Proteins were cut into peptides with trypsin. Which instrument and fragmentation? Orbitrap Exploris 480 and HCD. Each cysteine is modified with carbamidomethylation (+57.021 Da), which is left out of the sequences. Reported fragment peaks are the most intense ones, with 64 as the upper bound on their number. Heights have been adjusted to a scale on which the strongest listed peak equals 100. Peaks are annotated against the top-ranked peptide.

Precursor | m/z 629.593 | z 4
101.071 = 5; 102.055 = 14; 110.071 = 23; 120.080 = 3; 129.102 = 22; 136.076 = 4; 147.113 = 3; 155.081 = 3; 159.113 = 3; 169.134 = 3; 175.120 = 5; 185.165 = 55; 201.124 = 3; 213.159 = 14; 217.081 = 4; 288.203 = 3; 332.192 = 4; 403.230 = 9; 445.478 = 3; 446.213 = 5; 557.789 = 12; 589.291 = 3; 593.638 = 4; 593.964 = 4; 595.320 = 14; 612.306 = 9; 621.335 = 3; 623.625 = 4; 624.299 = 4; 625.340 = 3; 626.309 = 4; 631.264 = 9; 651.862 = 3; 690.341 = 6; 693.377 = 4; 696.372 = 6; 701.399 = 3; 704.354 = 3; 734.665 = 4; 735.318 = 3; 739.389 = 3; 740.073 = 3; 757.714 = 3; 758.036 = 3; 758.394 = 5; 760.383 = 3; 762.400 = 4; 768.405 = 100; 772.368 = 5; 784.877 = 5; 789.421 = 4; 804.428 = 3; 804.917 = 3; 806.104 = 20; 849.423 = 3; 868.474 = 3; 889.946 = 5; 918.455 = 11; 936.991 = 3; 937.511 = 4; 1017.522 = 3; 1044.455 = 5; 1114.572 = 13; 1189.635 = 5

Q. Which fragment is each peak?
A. 175.120: y1, 589.291: y5, 690.341: y6, 789.421: y7, 918.455: y8, 1017.522: y9, 1114.572: y10, 557.789: y10++, 626.309: y11++, 804.428: y14++, 868.474: y15++, 936.991: y16++, 696.372: y18+++, 739.389: y19+++, 768.405: y20+++, 806.104: y21+++, 213.159: b2, 701.399: b12++, 772.368: y7-NH3, 762.400: b7-H2O, 185.165: a2, 625.340: prec-NH3++++, 201.124: internal IS, 217.081: internal SE, 102.055: imm. E, 110.071: imm. H

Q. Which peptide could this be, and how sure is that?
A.
1. VISETLHKKEVHPVEVTEEGVR	confident

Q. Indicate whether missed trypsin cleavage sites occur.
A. 2, namely after K8 and K9.

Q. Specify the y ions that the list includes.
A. y1, y5, y6, y7, y8, y9, y10, y11, y14, y15, y16, y18, y19, y20 and y21.